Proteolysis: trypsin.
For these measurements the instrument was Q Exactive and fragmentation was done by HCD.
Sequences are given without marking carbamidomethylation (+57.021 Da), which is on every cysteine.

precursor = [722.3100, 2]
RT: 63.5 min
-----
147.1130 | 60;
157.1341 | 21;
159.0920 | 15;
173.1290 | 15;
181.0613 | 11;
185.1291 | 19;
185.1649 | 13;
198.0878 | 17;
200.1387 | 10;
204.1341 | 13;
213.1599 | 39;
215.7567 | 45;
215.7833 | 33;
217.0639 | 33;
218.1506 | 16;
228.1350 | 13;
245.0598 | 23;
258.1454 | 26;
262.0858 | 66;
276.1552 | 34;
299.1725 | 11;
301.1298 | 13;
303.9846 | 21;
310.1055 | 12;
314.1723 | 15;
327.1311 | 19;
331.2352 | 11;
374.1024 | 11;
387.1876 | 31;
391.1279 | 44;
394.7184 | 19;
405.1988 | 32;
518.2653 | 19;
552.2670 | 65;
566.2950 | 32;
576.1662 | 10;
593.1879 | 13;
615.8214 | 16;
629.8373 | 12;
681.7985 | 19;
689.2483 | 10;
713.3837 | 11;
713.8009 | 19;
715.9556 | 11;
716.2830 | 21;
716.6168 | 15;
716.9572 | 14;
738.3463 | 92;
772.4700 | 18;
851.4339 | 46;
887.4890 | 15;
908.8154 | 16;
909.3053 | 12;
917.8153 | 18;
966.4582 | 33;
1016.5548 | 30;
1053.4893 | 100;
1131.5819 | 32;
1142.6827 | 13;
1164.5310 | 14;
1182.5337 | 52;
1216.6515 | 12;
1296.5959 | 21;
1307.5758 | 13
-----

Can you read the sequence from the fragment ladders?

The precursor sits at m/z 722.3100 with charge 2+, so the neutral mass is 1442.605 Da.

Start at 19.018 (water plus a proton) and follow the y series from the C-terminus:
y1 147.1130: +128.0952 = K
y2 276.1552: +129.0422 = E
y3 405.1988: +129.0436 = E
y4 552.2670: +147.0682 = F
y5 738.3463: +186.0793 = W
y6 851.4339: +113.0876 = L/I
y7 966.4582: +115.0243 = D
y8 1053.4893: +87.0311 = S
y9 1182.5337: +129.0444 = E
End of the y ladder to MH+: 261.08 = possibly C(+57.02) + T, or M(+15.99) + N (order not shown)

b series, N-terminal residue first, counted from a proton (1.007):
b2 262.0858: +261.0785 = possibly C(+57.02) + T, or M(+15.99) + N (order not shown)
b3 391.1279: +129.0421 = E
b5 593.1879: +202.0600 = possibly A + M, or D + S (order not shown)

Result: {261.0785}ESDLWFEEK, incomplete where a mass is shown. Each L may be isoleucine.

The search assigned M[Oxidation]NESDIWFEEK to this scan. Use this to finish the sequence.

M[Oxidation]N weighs 261.078, for the gap of 261.0785.
Total: 1442.602 Da calculated, 1442.605 Da from the precursor.

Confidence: 99%
Fragment matches:
  147.1130 y1
  276.1552 y2
  405.1988 y3
  552.2670 y4
  738.3463 y5
  851.4339 y6
  966.4582 y7
  1053.4893 y8
  1182.5337 y9
  262.0858 b2
  391.1279 b3
  593.1879 b5
  258.1454 y2-H2O
  387.1876 y3-H2O
  1164.5310 y9-H2O
  198.0878 b2-CH4SO
  245.0598 b2-NH3
  327.1311 b3-CH4SO
  374.1024 b3-NH3
  576.1662 b5-NH3
  689.2483 b6-NH3
  713.8009 precursor-NH3^2+
  159.0920 imm. W